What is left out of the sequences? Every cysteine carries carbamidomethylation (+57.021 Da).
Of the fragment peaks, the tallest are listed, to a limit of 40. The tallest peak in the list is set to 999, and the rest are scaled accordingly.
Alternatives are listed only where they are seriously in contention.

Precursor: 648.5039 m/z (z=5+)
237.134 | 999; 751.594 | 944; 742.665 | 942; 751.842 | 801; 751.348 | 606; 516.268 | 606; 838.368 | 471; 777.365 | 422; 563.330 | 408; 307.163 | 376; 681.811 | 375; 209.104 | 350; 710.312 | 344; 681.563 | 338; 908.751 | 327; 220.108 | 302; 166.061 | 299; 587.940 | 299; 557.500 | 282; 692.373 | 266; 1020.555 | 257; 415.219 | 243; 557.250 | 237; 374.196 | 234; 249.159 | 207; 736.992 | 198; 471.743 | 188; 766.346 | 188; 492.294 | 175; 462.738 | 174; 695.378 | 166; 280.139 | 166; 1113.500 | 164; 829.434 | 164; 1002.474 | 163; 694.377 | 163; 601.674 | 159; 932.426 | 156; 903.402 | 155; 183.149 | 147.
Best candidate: VHHAAPLSEAPHDDAHGNFQYDHEAFLGR
Confidence in the match: 99%
Modifications: none; Formula: C143H200N44O44; Calculated monoisotopic mass: 3237.4765 Da; Observed mass: 3237.483 Da; Order not fixed by the main ion series: V1-H2, S8-E9, H12-D14, A15-H16, G17-D22, F26-R29
Ion assignments: int(HA) = 209.104, b2 = 237.134, int(HAA) = 280.139, b6++ = 307.163, b3 = 374.196, y7++ = 415.219, b9-H2O++ = 462.738, b9++ = 471.743, y4 = 492.294, b5 = 516.268, y5 = 563.330, y15+++ = 587.940, y6 = 692.373, y18+++ = 710.312, y19+++ = 742.665, y20+++ = 766.346, y13++ = 777.365, y7 = 829.434, y22+++ = 838.368, y19++ = 1113.500

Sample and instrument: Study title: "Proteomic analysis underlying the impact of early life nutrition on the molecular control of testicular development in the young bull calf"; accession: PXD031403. Source organism: Bos taurus. The sample: material: testes parenchyma. The peptides result from digestion with trypsin. Recorded with HCD fragmentation (instrument: Q Exactive).